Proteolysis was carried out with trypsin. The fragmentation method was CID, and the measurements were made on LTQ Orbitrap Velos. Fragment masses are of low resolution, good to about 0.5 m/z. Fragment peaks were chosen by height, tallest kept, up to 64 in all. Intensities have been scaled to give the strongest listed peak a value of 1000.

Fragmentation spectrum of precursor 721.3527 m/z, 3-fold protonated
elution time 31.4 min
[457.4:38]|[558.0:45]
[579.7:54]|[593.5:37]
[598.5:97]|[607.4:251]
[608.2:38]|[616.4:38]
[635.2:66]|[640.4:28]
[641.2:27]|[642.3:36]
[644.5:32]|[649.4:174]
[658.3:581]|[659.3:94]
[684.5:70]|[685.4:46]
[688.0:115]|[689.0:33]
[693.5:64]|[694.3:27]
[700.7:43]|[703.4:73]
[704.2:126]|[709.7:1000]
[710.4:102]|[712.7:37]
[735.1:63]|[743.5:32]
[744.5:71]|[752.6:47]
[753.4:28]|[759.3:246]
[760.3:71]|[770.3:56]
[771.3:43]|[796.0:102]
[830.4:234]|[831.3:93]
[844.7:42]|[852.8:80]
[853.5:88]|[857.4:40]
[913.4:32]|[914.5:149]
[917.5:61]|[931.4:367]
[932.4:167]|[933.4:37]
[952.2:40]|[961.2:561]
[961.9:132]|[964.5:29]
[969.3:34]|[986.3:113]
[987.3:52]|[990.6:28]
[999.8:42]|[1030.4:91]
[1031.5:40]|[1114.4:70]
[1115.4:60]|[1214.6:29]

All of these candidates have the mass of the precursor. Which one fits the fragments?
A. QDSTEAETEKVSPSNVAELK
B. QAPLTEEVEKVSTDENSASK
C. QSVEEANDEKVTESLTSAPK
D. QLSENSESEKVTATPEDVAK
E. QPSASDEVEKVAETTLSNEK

The answer is QLSENSESEKVTATPEDVAK, option D. For the b and y ions, the match counts are 3 for A, 4 for B, 6 for C, 14 for D and 2 for E.

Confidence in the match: 0.99
Peak identities: b11-H2O 2+ (607.4), b11 2+ (616.4), b6-NH3 (642.3), y6 (658.3), y13 2+ (688.0), y7 (759.3), b7-H2O (770.3), y15 2+ (796.0), y8 (830.4), y8 M+1 (831.3), y9-H2O (913.4), b17-H2O 2+ (914.5), y17 2+ (917.5), y9 (931.4), y9 M+1 (932.4), y18 2+ (961.2), b9-H2O (986.3), y10 (1030.4), y10 M+1 (1031.5), b10-H2O (1114.4)